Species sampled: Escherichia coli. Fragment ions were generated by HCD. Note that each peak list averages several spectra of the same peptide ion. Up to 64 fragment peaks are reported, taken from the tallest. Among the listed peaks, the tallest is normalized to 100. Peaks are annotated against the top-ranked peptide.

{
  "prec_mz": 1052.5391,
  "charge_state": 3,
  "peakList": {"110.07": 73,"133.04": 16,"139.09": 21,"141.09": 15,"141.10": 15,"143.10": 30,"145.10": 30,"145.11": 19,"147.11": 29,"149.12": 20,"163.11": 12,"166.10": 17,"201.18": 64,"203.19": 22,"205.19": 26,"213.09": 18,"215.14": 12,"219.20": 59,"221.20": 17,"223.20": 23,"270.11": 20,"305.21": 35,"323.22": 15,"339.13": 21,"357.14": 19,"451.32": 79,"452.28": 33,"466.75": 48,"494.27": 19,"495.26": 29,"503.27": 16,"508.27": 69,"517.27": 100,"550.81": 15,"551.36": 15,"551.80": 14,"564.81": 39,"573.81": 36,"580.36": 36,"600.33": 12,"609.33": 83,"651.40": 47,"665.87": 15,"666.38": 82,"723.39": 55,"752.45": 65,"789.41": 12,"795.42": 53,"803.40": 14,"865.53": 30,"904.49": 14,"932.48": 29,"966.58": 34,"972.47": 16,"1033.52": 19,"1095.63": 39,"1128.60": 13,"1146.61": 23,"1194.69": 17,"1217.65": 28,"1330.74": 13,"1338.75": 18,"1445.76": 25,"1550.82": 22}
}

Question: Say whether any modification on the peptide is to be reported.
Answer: Yes, list an iTRAQ 8-plex tag on the N-terminus, carbamidomethylation on C11 and an iTRAQ 8-plex tag on K23.

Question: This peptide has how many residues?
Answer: Residues: 23.

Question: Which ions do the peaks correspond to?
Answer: 517.27 -> b6 2+, 609.33 -> b8 2+, 666.38 -> b3, 451.32 -> y1, 110.07 -> imm. H, 508.27 -> b6-H2O 2+, 752.45 -> y4, 723.39 -> b10 2+, 795.42 -> b4, 466.75 -> b5 2+, 651.40 -> y3, 564.81 -> b7-H2O 2+, 1095.63 -> y7, 573.81 -> b7 2+, 580.36 -> y2, 305.21 -> cleaved tag, 966.58 -> y6, 865.53 -> y5, 932.48 -> b5, 1217.65 -> b8, 1445.76 -> b10, 1146.61 -> b7, 1550.82 -> y12, 270.11 -> int. PDG, 357.14 -> int. PDGS, 1033.52 -> b6, 1338.75 -> y10, 213.09 -> int. PD, 1194.69 -> y8, 133.04 -> imm. C(cam), 972.47 -> b15-H2O 2+, 665.87 -> b9 2+, 803.40 -> b11 2+, 904.49 -> a5, 1330.74 -> b9, 1128.60 -> b7-H2O, 215.14 -> int. TL, 600.33 -> b8-H2O 2+

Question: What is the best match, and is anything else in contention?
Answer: (itraq8)-FVDEHTLALDC(cam)PDGSVETLTAEK(itraq8) (high)

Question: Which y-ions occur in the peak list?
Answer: y1, y2, y3, y4, y5, y6, y7, y8, y10 and y12.